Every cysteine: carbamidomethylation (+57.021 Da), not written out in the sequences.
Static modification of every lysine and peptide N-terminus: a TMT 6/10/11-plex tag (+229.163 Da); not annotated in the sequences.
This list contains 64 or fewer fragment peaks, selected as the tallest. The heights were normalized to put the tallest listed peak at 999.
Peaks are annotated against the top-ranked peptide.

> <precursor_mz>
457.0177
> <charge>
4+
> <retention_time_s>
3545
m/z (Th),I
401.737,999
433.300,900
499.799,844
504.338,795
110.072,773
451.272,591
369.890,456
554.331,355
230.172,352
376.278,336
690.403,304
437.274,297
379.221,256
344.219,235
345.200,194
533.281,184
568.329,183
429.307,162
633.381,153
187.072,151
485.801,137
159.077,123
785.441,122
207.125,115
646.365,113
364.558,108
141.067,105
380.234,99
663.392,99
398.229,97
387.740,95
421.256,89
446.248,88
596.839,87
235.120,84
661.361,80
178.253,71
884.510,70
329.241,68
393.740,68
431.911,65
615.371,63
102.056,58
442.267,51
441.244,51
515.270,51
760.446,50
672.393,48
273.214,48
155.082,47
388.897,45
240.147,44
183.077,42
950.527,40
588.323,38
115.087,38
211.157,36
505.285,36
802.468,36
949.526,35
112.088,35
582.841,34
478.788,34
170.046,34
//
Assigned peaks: 376.28 [y1], 433.30 [y2], 504.34 [y3], 633.38 [y4], 690.40 [y5], 345.20 [b1], 446.25 [b2], 533.28 [b3], 646.37 [b4], 802.47 [b5], 401.74 [b5(2+)], 451.27 [b6(2+)], 499.80 [b7(2+)], 568.33 [b8(2+)], 379.22 [b8(3+)], 596.84 [b9(2+)], 398.23 [b9(3+)], 661.36 [b10(2+)], 441.24 [b10(3+)], 615.37 [y4-H2O], 672.39 [y5-H2O], 515.27 [b3-H2O], 785.44 [b5-NH3], 884.51 [b6-NH3], 442.27 [b6-H2O(2+)], 588.32 [b9-NH3(2+)], 505.29 [a3], 159.08 [internal GE-CO], 187.07 [internal GE], 207.13 [internal PH-CO], 235.12 [internal PH], 102.06 [Imm-E], 110.07 [Imm-H], 112.09 [Imm-R-NH3], 230.17 [cleaved tag]
What it could be:
* DTSLRVPHGEAGK (0.99)
Mods: only the fixed ones | Calculated monoisotopic mass: 1824.0259 Da | Share of listed intensity explained: 74% | Source protein: DNA-directed RNA polymerase subunit beta (rpoB, B8G1V8) | Location: 776-788 | Species: Desulfitobacterium hafniense | Measured neutral mass: 1824.042 Da | Stretches of unproven order: none

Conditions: Sample from Desulfitobacterium hafniense DCB-2. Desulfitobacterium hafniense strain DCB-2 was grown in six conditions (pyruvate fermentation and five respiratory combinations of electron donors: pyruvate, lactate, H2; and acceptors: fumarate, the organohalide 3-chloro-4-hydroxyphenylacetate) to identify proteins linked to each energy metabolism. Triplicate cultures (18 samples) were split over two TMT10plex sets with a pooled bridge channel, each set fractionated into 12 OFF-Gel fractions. The sample: strain: DCB-2; material: cells; extract: OFF-Gel peptide fraction; fraction: 09. Digestion was done with trypsin. Instrument: Orbitrap Fusion Lumos (fragmentation by HCD).